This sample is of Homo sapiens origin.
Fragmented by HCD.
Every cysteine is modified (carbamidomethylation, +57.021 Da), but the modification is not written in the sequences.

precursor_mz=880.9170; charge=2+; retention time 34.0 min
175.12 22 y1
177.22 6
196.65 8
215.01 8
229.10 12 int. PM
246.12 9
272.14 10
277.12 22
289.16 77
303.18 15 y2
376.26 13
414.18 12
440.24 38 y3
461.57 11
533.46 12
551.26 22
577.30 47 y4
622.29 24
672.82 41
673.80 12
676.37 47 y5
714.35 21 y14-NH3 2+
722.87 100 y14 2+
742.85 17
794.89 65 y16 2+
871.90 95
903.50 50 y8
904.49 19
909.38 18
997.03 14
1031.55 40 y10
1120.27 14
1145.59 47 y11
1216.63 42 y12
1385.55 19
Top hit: GDGSPMANGAGAVVHHQR, 0.99
Elemental formula: C71H113N27O24S; Calculated mass: 1759.8172 Da; Precursor error: +1.2 ppm; From protein: Epsin-3 (EPN3, Q9H201); Position in protein: 261-278; Protein's organism: Homo sapiens; Order not shown by the fragments: G1-D2, G3-S4, P5-M6, G9-A10, G11-V13